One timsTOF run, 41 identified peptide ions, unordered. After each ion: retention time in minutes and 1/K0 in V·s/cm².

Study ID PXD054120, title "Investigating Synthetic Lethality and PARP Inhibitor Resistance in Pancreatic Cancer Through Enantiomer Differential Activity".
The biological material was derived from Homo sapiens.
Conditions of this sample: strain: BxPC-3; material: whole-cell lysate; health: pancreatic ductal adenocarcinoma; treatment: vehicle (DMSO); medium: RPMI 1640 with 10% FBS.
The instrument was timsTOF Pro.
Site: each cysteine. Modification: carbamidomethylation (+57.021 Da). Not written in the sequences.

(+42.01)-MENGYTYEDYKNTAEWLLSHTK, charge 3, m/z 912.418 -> 1/K0 1.120, RT 49.7 min
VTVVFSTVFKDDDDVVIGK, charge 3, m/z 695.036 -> 1/K0 0.869, RT 58.1 min
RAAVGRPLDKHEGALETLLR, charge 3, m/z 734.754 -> 1/K0 0.913, RT 26.2 min
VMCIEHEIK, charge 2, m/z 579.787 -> 1/K0 0.917, RT 21.2 min
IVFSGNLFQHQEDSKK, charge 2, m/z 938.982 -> 1/K0 1.220, RT 29.0 min
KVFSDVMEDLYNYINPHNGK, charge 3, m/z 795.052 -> 1/K0 0.994, RT 49.1 min
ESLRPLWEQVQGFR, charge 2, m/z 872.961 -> 1/K0 1.099, RT 40.9 min
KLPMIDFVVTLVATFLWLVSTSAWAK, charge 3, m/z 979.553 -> 1/K0 1.223, RT 58.9 min
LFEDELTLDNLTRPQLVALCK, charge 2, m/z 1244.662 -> 1/K0 1.359, RT 49.7 min
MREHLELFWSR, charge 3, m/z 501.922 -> 1/K0 0.802, RT 33.1 min
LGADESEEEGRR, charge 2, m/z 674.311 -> 1/K0 0.962, RT 13.0 min
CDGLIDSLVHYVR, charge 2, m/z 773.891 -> 1/K0 1.078, RT 45.0 min
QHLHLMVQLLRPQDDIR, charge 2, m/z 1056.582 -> 1/K0 1.268, RT 34.0 min
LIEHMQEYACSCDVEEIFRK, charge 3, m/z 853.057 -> 1/K0 1.068, RT 36.9 min
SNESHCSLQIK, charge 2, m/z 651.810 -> 1/K0 0.969, RT 14.9 min
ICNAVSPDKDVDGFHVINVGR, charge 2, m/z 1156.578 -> 1/K0 1.243, RT 32.9 min
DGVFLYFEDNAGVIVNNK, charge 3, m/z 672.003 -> 1/K0 0.919, RT 58.7 min
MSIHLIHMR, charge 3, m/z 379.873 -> 1/K0 0.726, RT 25.1 min
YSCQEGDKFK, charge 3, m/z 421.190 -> 1/K0 0.753, RT 13.8 min
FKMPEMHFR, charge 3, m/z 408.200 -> 1/K0 0.755, RT 29.3 min
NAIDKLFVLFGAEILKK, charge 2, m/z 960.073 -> 1/K0 1.253, RT 56.4 min
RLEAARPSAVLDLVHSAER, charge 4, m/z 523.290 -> 1/K0 0.857, RT 32.5 min
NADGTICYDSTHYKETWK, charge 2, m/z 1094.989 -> 1/K0 1.212, RT 25.0 min
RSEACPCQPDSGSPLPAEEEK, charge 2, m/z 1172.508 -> 1/K0 1.176, RT 21.2 min
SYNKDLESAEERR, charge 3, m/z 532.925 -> 1/K0 0.826, RT 15.7 min
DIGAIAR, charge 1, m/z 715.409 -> 1/K0 1.091, RT 20.7 min
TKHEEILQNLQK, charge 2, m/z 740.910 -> 1/K0 1.010, RT 18.7 min
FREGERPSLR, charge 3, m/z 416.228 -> 1/K0 0.769, RT 14.9 min
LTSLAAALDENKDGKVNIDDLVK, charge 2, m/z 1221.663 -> 1/K0 1.335, RT 40.5 min
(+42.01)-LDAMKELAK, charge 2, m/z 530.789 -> 1/K0 0.901, RT 32.5 min
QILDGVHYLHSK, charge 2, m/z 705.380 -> 1/K0 1.020, RT 25.1 min
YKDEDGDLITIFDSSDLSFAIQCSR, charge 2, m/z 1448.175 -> 1/K0 1.391, RT 58.7 min
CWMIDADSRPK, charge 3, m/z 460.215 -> 1/K0 0.794, RT 26.3 min
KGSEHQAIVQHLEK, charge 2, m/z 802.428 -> 1/K0 1.026, RT 13.1 min
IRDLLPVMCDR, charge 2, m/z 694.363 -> 1/K0 0.952, RT 33.3 min
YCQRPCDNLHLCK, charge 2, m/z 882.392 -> 1/K0 1.076, RT 18.9 min
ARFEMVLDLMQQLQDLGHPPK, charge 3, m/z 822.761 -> 1/K0 1.026, RT 56.8 min
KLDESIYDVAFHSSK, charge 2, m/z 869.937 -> 1/K0 1.150, RT 31.7 min
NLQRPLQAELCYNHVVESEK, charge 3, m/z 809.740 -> 1/K0 1.031, RT 29.4 min
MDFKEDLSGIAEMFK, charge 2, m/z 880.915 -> 1/K0 1.102, RT 51.7 min
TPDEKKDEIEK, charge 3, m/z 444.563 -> 1/K0 0.722, RT 7.7 min